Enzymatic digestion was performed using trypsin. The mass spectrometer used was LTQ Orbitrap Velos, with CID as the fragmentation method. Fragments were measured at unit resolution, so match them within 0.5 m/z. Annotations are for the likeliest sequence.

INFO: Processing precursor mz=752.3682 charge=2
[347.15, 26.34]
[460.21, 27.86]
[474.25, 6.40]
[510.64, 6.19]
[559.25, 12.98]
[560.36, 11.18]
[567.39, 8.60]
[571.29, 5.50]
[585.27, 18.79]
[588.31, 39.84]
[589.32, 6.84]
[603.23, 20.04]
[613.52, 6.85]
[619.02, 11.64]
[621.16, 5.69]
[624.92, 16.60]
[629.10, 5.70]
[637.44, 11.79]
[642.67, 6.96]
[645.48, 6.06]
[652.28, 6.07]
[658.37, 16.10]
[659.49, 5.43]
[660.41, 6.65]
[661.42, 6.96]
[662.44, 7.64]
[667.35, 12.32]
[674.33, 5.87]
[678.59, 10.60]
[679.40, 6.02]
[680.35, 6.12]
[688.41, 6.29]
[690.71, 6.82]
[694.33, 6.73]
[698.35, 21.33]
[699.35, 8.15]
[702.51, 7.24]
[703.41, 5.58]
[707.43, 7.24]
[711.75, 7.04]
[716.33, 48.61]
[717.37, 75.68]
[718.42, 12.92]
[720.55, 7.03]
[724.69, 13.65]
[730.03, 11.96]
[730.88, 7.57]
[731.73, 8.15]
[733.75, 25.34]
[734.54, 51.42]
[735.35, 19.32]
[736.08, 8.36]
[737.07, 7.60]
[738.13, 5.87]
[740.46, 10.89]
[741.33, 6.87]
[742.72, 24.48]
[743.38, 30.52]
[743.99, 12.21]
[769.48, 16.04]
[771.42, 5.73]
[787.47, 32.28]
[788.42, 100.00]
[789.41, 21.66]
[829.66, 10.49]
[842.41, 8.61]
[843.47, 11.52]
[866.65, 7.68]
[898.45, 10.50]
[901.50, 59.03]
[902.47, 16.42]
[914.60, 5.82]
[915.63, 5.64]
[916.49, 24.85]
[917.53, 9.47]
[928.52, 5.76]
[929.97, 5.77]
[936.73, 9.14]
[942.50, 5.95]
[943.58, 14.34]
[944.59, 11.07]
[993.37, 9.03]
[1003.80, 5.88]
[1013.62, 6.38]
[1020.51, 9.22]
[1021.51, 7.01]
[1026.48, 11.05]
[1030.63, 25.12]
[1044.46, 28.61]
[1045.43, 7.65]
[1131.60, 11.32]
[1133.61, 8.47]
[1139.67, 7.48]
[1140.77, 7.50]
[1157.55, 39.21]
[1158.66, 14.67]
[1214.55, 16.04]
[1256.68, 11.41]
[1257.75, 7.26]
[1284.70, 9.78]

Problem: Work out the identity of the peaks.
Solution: 347.15 y3 +GDR, 460.21 y4 +L, 588.31 y5 +Q, 717.37 y6 +E, 788.42 y7 +A, 901.50 y8 +I, 1030.63 y9 +E, 1131.60 y10 +T, 667.35 y12(2+) +SD, 474.25 b5, 603.23 b6 +E, 716.33 b7 +I, 787.47 b8 +A, 916.49 b9 +E, 1044.46 b10 +Q, 1157.55 b11 +L, 1214.55 b12 +G, 571.29 y5-NH3, 771.42 y7-NH3, 585.27 b6-H2O, 698.35 b7-H2O, 898.45 b9-H2O, 1026.48 b10-H2O, 743.38 p-H2O(2+), 589.32 y5 M+1, 718.42 y6 M+1, 789.41 y7 M+1, 902.47 y8 M+1, 917.53 b9 M+1, 1045.43 b10 M+1, 1158.66 b11 M+1

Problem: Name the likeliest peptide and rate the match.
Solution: GLSDTEIAEQLGDR, 0.99

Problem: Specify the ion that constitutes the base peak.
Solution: m/z 788.42 is labelled y7, which refers to the last 7 residues (AEQLGDR), charge 1+.